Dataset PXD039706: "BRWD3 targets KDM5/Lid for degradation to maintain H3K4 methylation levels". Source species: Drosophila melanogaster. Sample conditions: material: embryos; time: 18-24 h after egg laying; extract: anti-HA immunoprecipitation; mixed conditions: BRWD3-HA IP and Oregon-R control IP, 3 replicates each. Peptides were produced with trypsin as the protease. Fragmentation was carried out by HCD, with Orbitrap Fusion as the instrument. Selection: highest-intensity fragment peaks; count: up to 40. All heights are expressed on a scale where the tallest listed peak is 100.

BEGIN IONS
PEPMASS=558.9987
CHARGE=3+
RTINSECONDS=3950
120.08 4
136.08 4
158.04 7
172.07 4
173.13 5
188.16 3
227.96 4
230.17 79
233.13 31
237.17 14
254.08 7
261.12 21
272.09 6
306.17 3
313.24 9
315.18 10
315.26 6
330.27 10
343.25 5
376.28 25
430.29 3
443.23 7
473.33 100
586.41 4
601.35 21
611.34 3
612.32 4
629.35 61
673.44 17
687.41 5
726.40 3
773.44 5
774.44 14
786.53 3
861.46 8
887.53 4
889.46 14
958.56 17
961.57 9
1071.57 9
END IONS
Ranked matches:
#1 (tmt)-GNK(succ)PYISLPK(tmt) | highly likely
PTMs: a TMT 6/10/11-plex tag on the N-terminus, succinylation on K3 and a TMT 6/10/11-plex tag on K10
Elemental formula: C72[13C]8H129N15[15N]2O21
Share of listed intensity explained: 77%
Cleavages seen: 7 of 9
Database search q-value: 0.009
Protein: Small ribosomal subunit protein eS4 (RpS4, P41042)
Location: 231-240
Species: Drosophila melanogaster
Order not shown by the fragments: G1-K3
Fragment annotation:
imm(Y)	136.08
intact tag	230.17
internal PY-CO	233.13
y2²⁺	237.17
internal PY	261.12
b3-H2O²⁺	306.17
b3²⁺	315.18
y1	376.28
y2	473.33
y3	586.41
a3	601.35
b3-H2O	611.34
b3-NH3	612.32
b3	629.35
y4	673.44
b4	726.40
y5	786.53
a5	861.46
b5	889.46
b7-H2O	1071.57